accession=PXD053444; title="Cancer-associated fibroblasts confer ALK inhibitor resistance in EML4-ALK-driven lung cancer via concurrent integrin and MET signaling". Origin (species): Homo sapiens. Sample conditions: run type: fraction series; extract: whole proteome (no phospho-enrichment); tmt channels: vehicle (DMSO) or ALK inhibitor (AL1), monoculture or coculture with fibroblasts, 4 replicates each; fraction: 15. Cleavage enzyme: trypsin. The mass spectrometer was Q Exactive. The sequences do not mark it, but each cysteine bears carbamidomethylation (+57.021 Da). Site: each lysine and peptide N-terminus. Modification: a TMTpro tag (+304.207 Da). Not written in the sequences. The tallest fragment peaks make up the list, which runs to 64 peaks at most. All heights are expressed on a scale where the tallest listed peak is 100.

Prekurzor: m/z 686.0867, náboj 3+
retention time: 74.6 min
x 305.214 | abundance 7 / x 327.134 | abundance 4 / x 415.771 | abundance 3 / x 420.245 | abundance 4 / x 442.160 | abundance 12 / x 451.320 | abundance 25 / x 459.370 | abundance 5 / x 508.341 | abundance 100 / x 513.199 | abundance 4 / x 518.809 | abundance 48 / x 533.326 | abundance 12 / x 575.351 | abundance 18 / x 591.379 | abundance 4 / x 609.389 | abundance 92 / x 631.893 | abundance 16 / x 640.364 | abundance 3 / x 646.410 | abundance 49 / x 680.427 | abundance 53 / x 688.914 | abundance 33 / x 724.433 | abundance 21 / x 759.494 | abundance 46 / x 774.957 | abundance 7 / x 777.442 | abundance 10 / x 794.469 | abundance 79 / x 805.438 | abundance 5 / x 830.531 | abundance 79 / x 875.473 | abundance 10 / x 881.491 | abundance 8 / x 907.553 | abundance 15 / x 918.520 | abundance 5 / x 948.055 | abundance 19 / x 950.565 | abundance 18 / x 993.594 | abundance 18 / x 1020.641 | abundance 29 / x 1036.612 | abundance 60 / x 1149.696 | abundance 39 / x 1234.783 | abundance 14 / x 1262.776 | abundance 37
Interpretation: RSFLLDLLNATGK, 99%
Modifications: only the fixed ones
Chemical formula: C81[13C]14H160N20[15N]4O25
Calculated mass: 2055.2338 Da
Mass error: +2.2 ppm
Backbone bonds with an ion: 7 of 12
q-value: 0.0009
What each peak is: 451.320 -> y1 | 508.341 -> y2 | 609.389 -> y3 | 680.427 -> y4 | 794.469 -> y5 | 907.553 -> y6 | 1020.641 -> y7 | 1036.612 -> b6 | 518.809 -> b6++ | 1149.696 -> b7 | 575.351 -> b7++ | 1262.776 -> b8 | 631.893 -> b8++ | 688.914 -> b9++ | 724.433 -> b10++ | 774.957 -> b11++ | 591.379 -> y3-H2O | 777.442 -> y5-NH3 | 1234.783 -> a8 | 305.214 -> intact tag